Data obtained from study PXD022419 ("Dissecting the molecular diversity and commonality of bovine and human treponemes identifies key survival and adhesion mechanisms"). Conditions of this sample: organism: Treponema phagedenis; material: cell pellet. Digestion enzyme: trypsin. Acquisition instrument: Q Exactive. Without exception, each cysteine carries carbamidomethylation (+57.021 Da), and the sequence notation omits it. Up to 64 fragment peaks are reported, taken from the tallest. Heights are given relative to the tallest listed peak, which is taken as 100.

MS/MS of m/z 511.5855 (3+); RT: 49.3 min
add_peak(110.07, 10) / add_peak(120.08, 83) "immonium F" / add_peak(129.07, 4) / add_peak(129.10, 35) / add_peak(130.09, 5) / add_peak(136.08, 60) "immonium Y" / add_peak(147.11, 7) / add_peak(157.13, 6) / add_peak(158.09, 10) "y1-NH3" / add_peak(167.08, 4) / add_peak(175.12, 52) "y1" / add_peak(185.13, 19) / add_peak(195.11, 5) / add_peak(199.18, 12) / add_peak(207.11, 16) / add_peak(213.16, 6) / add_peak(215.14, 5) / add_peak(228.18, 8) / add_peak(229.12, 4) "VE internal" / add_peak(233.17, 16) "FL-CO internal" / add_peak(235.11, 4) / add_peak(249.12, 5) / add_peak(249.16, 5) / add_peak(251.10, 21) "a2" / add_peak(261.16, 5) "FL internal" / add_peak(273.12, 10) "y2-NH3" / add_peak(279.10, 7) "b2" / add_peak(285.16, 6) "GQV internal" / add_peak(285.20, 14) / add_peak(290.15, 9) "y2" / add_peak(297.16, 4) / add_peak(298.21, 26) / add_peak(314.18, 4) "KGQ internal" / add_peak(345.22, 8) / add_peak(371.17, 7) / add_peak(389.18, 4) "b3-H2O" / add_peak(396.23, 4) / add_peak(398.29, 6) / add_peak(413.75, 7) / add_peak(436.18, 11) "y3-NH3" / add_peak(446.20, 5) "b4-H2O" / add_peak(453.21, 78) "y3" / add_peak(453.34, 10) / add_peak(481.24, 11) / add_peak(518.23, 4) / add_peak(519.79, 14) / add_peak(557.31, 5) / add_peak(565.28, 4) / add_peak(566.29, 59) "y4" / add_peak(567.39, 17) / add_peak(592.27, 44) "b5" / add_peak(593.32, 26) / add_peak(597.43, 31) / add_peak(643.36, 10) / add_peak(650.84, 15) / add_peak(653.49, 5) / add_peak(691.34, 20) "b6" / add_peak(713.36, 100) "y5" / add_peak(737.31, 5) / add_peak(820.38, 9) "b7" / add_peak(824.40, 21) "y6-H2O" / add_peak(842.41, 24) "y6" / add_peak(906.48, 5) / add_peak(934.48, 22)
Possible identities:
#1 DYKGQVEFLYDR, probability 0.99
Elemental formula: C70H101N17O22
Theoretical neutral mass: 1531.7307 Da
Precursor mass error: +2.6 ppm
Matched intensity: 61%
Bonds covered: 8 of 11
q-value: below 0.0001
Measured neutral mass: 1531.735 Da